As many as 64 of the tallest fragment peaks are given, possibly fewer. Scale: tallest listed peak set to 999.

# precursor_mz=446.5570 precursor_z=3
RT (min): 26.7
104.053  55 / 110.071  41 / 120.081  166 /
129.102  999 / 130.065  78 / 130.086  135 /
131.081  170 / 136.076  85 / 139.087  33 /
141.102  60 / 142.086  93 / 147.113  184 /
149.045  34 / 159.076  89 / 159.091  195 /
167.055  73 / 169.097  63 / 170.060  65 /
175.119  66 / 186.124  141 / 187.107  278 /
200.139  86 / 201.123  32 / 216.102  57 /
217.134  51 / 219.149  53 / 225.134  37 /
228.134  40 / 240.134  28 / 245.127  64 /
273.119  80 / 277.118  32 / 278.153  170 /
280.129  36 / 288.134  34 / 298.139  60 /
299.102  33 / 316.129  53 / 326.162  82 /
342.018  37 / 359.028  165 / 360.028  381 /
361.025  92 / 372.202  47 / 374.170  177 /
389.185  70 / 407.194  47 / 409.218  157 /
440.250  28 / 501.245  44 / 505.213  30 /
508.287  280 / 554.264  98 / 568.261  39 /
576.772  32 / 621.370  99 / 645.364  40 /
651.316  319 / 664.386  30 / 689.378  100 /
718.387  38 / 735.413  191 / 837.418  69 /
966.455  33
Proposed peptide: GKWEK[Carboxymethyl]PFEMK (75%)
Observed mass: 1336.649 Da
Annotated peaks: 104.05 -> immonium M | 120.08 -> immonium F | 129.10 -> y(1)-18 | 130.09 -> y(1)-17 | 147.11 -> y(1) | 159.09 -> immonium W | 169.10 -> b(2)-17 | 186.12 -> b(2) | 278.15 -> y(2) | 326.16 -> y(5)(2+) | 372.20 -> b(3) | 374.17 -> internal-PFE | 389.19 -> y(3)-18 | 407.19 -> y(3) | 501.25 -> b(4) | 505.21 -> internal-PFEM | 554.26 -> y(4) | 568.26 -> y(8)-17(2+) | 576.77 -> y(8)(2+) | 651.32 -> y(5) | 837.42 -> y(6) | 966.46 -> y(7)

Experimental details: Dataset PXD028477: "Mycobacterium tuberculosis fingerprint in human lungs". Organisms in this study: Homo sapiens and Mycobacterium tuberculosis H37Rv. EBC lyophilised; 35 µg protein in 5% SDS, TCEP/chloroacetamide, S-Trap trypsin digestion; nanoLC C18 50 cm, 60 min gradient, Q Exactive HF-X DDA top12 HCD; Mascot search against human and M. tuberculosis H37Rv. The sample: material: exhaled breath condensate; extract: total protein, trypsin digest. The protein sample was treated with trypsin for digestion. Recorded on Q Exactive HF-X.